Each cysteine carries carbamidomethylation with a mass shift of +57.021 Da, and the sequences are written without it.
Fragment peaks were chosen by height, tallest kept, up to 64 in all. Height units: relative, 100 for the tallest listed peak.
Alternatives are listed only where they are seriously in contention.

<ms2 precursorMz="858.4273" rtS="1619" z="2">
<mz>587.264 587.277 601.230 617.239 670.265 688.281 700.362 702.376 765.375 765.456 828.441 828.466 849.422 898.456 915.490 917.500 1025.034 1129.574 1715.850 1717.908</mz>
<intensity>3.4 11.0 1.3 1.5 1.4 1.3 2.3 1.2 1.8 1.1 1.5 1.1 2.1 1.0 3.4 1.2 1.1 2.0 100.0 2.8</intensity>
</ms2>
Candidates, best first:
1) SVADEDALSKLPEGER (90%)
PTMs: none; Error: +1.6 ppm; Matched intensity: 90%; Bond coverage: 7 of 15; From protein: Vitamin B12-dependent ribonucleotide reductase (BruAb1_1048, Q57D87); Residues: 87-102; Species: Brucella abortus; Residues the ladder does not order: S1-V2, A3-D6, P12-R16
Annotation: y5 (587.277), b6 (617.239), b7-H2O (670.265), b7 (688.281), y6 (700.362), y14^2 (765.375), y7 (828.466), p-H2O^2 (849.422), y8-NH3 (898.456), y8 (915.490), b11 (1129.574), p (1715.850)

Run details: Taxonomy: Brucella abortus. Recorded for this sample: material: cell lysate; extract: Strep-tag affinity pull-down of MpcA (MagStrep XT beads). The proteins were cleaved with trypsin. Data acquired on timsTOF Pro.